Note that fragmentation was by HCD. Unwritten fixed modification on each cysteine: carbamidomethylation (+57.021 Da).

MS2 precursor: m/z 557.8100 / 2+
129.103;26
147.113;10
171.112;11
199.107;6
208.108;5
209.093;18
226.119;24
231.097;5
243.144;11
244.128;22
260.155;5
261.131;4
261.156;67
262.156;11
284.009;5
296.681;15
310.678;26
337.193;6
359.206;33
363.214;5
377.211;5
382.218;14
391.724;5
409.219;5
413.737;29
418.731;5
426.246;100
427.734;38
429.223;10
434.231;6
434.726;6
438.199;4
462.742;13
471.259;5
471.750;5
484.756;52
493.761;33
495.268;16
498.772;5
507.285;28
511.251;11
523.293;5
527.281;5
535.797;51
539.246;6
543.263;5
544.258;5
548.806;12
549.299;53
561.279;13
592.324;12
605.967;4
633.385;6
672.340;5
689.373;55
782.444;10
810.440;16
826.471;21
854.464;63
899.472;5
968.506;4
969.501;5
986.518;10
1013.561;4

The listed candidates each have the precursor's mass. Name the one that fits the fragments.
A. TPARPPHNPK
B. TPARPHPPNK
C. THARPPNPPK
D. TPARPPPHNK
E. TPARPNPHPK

Best fit: D

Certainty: almost certain
Fragment ions:
129.103  y1-H2O
147.113  y1
171.112  a2
199.107  b2
243.144  y2-H2O
244.128  y2-NH3
261.156  y2
262.156  b5^2
310.678  b6^2
359.206  b7^2
409.219  b4-NH3
418.731  b8-H2O^2
426.246  b4
427.734  b8^2
429.223  internal PPPH
484.756  b9^2
495.268  y4
498.772  y9-NH3^2
507.285  y9^2
523.293  b5
548.806  parent-H2O^2
549.299  parent-NH3^2
592.324  y5
672.340  y6-NH3
689.373  y6
826.471  a8
854.464  b8
968.506  b9
1013.561  y9